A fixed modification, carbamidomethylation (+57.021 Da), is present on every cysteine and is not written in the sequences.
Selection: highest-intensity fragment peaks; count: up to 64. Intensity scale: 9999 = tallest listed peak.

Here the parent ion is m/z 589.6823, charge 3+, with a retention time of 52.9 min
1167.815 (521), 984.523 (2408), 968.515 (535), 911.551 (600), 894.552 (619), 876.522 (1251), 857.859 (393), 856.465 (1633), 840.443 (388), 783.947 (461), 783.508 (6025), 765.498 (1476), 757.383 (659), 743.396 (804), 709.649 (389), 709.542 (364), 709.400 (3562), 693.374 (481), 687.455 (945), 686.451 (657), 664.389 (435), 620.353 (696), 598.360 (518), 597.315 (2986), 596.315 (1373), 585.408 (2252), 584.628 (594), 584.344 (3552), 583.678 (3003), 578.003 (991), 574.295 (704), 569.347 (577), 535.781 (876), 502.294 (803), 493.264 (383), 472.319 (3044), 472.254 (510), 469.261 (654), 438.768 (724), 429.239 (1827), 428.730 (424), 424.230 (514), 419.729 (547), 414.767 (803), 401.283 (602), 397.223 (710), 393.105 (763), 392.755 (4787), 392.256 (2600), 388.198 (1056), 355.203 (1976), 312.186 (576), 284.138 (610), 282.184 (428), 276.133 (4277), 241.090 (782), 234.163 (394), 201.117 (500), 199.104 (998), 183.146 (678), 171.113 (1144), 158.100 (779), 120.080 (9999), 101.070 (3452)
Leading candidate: LPWAQLFQPTIALLR - 99%
Precursor error: +0.4 ppm
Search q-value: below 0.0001
From protein: Glutathione hydrolase 5 proenzyme (GGT5, P36269)
Position in protein: 157-171
Measured neutral mass: 1766.025 Da
Order taken from the database: L1-W3, A4-Q5, L13-R15
Marked peaks:
1167.815 (521) <?>, 984.523 (2408) <b8>, 968.515 (535) <?>, 911.551 (600) <y8>, 894.552 (619) <y8-NH3>, 876.522 (1251) <?>, 857.859 (393) <?>, 856.465 (1633) <b7>, 840.443 (388) <?>, 783.947 (461) <?>, 783.508 (6025) <y7>, 765.498 (1476) <y7-H2O>, 757.383 (659) <?>, 743.396 (804) <?>, 709.649 (389) <?>, 709.542 (364) <?>, 709.400 (3562) <b6>, 693.374 (481) <?>, 687.455 (945) <?>, 686.451 (657) <y6>, 664.389 (435) <?>, 620.353 (696) <?>, 598.360 (518) <?>, 597.315 (2986) <?>, 596.315 (1373) <b5>, 585.408 (2252) <y5>, 584.628 (594) <?>, 584.344 (3552) <?>, 583.678 (3003) <precursor-H2O^3+>, 578.003 (991) <?>, 574.295 (704) <?>, 569.347 (577) <?>, 535.781 (876) <?>, 502.294 (803) <?>, 493.264 (383) <?>, 472.319 (3044) <y4>, 472.254 (510) <?>, 469.261 (654) <?>, 438.768 (724) <?>, 429.239 (1827) <?>, 428.730 (424) <?>, 424.230 (514) <?>, 419.729 (547) <?>, 414.767 (803) <?>, 401.283 (602) <y3>, 397.223 (710) <b3>, 393.105 (763) <?>, 392.755 (4787) <?>, 392.256 (2600) <y7^2+>, 388.198 (1056) <?>, 355.203 (1976) <?>, 312.186 (576) <?>, 284.138 (610) <internal PW>, 282.184 (428) <?>, 276.133 (4277) <internal FQ>, 241.090 (782) <?>, 234.163 (394) <?>, 201.117 (500) <?>, 199.104 (998) <?>, 183.146 (678) <a2>, 171.113 (1144) <?>, 158.100 (779) <?>, 120.080 (9999) <imm. F>, 101.070 (3452) <imm. Q>

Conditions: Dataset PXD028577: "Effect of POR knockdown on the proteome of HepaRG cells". Sampled organism(s): Homo sapiens. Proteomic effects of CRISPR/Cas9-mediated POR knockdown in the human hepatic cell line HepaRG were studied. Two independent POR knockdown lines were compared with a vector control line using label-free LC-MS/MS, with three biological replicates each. Conditions of this sample: strain: HepaRG; material: differentiated HepaRG cells. The proteins were cleaved with trypsin. Source instrument: 6550 iFunnel Q-TOF LC/MS.